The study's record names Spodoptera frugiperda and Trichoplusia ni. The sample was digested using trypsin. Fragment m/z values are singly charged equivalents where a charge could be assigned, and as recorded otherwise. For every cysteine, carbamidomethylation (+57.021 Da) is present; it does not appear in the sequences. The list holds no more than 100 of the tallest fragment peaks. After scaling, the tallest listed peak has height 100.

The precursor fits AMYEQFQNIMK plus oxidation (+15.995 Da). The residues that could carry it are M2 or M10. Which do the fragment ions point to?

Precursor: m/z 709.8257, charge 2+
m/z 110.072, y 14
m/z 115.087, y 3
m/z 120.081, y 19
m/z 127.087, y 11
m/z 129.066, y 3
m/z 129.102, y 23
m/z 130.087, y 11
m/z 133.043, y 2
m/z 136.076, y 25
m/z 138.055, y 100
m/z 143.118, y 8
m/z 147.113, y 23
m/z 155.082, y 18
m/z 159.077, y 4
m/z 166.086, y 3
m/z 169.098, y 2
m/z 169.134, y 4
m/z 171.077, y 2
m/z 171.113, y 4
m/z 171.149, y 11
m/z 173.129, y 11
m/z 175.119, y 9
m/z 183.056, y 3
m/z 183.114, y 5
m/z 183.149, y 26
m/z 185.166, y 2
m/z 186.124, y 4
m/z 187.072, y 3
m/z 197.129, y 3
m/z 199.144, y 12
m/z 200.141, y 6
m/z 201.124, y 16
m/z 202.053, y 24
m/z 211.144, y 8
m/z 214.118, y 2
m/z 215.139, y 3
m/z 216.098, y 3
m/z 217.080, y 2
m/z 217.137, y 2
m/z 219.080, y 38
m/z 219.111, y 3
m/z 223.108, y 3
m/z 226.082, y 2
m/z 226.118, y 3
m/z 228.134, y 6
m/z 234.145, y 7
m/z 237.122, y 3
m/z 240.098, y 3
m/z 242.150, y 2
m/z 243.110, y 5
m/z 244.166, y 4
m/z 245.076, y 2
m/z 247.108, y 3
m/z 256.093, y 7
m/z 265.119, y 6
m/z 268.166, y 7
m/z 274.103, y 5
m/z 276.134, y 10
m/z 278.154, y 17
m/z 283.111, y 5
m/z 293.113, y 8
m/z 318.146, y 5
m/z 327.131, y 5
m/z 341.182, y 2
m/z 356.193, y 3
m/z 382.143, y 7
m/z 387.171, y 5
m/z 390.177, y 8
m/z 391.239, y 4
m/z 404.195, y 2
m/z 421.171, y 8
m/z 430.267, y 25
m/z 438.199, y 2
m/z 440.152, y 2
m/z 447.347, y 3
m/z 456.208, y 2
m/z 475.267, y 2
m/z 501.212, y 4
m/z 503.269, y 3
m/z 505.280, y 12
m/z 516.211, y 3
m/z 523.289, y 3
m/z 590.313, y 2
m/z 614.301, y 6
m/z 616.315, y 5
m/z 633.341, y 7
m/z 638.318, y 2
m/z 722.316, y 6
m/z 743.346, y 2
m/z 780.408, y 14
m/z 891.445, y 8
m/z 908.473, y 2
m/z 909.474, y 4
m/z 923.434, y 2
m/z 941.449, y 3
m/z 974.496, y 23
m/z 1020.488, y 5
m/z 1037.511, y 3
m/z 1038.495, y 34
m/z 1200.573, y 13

The modification lies on M2, hence AM(ox)YEQFQNIMK. What is seen for b_2 at 219.080, y_2 at 278.154 and y_6 at 780.408 fits M2 and does not fit M10.

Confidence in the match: 0.99
Peak identities: 120.08 [imm. F], 129.10 [y_1-H2O], 130.09 [y_1-NH3], 136.08 [imm. Y], 147.11 [y_1], 155.08 [b_2-CH4SO], 219.08 [b_2], 278.15 [y_2], 318.15 [b_3-CH4SO], 356.19 [internal-QNI], 382.14 [b_3], 390.18 [internal-FQN], 391.24 [y_3], 404.20 [internal-QFQ], 421.17 [internal-YEQ], 440.15 [internal-M(ox)YE], 505.28 [y_4], 616.32 [y_5-NH3], 633.34 [y_5], 722.32 [b_6-CH4SO], 780.41 [y_6], 891.45 [y_7-NH3], 908.47 [y_7], 1020.49 [y_8-NH3], 1037.51 [y_8], 1200.57 [y_9]